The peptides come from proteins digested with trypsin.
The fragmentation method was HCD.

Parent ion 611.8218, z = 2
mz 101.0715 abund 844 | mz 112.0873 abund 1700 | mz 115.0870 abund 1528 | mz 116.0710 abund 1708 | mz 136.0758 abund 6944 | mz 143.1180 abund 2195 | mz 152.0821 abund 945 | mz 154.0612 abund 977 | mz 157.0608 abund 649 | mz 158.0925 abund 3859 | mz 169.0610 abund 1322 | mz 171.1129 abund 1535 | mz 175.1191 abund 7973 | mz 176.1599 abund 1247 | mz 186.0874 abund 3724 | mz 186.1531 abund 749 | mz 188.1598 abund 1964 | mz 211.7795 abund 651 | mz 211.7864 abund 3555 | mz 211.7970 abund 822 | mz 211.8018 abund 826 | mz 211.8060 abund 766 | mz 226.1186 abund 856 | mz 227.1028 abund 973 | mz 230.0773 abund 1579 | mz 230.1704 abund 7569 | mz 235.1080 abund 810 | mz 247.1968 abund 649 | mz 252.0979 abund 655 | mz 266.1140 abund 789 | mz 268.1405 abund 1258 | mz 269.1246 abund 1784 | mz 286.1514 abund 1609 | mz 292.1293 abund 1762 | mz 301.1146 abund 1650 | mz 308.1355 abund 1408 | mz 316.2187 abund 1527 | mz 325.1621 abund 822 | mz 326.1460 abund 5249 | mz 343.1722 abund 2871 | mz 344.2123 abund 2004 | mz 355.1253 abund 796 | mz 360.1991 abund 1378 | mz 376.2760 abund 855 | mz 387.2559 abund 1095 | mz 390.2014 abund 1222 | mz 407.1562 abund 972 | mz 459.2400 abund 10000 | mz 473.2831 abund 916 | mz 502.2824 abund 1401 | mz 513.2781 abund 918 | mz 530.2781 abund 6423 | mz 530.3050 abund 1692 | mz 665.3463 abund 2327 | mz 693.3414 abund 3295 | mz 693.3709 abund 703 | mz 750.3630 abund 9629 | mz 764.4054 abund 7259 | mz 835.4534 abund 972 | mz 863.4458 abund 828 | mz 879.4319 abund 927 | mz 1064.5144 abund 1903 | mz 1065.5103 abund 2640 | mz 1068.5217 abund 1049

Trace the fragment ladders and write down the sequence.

In neutral form, the 2+ precursor at m/z 611.8218 has a mass of 1221.629 Da.

In the y series, reading runs from the C-terminus and begins at water plus a proton (19.018):
y1 175.1191: +156.1013 = R
y3 360.1991: +185.0800 = a gap, perhaps A + N, or G + Q
y4 473.2831: +113.0840 = L/I
y5 530.3050: +57.0219 = G
y6 693.3709: +163.0659 = Y
y7 764.4054: +71.0345 = A
y8 879.4319: +115.0265 = D
From: last y ion; to: whole peptide (MH+); difference: 343.20 = N with the terminal +229.16

In the b series, reading runs from the N-terminus and begins at a proton (1.007):
b1 344.2123: +343.2050 = N with the terminal +229.16
b2 459.2400: +115.0277 = D
b3 530.2781: +71.0381 = A
b4 693.3414: +163.0633 = Y
b5 750.3630: +57.0216 = G
b6 863.4458: +113.0828 = L/I
Remainder from the last b ion to MH+ minus water: 341.18 = residues left unassigned

Combined: (+229.16)-NDAYGL(185.0800 Da)R. These steps give only the mass of each gap. Leu and Ile weigh the same, so both are written L.

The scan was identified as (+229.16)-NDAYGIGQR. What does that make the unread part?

- GQ: calculated 185.080, observed 185.0800
Calculated mass 1221.630 Da; observed 1221.629 Da.

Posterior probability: 0.99
Matched peaks: immonium Q 101.0715 | immonium R-NH3 112.0873 | immonium Y 136.0758 | internal GI-CO 143.1180 | y1-NH3+ 158.0925 | internal GI 171.1129 | y1+ 175.1191 | internal GQ 186.0874 | whole tag 230.1704 | internal AY 235.1080 | y2-NH3+ 286.1514 | internal AYG 292.1293 | a1+ 316.2187 | y3-NH3+ 343.1722 | b1+ 344.2123 | y3+ 360.1991 | internal DAYG 407.1562 | b2+ 459.2400 | y4+ 473.2831 | a3+ 502.2824 | y5-NH3+ 513.2781 | b3+ 530.2781 | y5+ 530.3050 | a4+ 665.3463 | b4+ 693.3414 | y6+ 693.3709 | b5+ 750.3630 | y7+ 764.4054 | a6+ 835.4534 | b6+ 863.4458 | y8+ 879.4319